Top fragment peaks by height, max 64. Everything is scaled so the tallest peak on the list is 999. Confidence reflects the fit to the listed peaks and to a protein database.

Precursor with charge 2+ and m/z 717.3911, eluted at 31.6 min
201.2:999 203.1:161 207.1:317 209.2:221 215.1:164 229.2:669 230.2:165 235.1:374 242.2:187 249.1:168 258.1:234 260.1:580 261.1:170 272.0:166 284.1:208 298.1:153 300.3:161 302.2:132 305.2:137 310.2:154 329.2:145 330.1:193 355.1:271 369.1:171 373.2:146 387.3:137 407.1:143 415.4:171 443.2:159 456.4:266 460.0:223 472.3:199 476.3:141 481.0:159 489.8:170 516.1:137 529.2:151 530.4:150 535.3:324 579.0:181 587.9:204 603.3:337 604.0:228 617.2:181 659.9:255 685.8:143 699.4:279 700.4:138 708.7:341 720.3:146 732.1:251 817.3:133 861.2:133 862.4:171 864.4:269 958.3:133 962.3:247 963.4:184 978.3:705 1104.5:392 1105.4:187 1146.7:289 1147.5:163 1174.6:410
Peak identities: 260.1 y(2) +LK | 456.4 y(4) +PV | 1104.5 y(10) | 603.3 y(11) 2+ +T | 659.9 y(12) 2+ +L | 229.2 b(2) +DL | 330.1 b(3) +T | 387.3 b(4) +G | 864.4 b(8) | 978.3 b(9) +N | 1174.6 b(11) +PV | 242.2 y(2)-H2O | 369.1 b(4)-H2O | 201.2 a(2) | 302.2 a(3) | 708.7 prec-H2O 2+ | 1105.4 y(10) iso1
Candidate: DLTGGYTRNPVLK [0.99]
Mods: none
Molecular formula: C63H104N18O20
Calculated monoisotopic mass: 1432.7674 Da
Species: Bacillus subtilis
Measured neutral mass: 1432.768 Da
Order taken from the database: G5-R8, P10-V11, L12-K13

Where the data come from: Taxonomy: Bacillus subtilis subsp. subtilis NCIB 3610 = ATCC 6051 = DSM 10. Experimental condition: strain: NCIB 3610; material: pellicle biofilm cells; time: 28 h. The protease here was trypsin. Fragment ions were generated by HCD. Fragment m/z values are accurate only to about 0.5.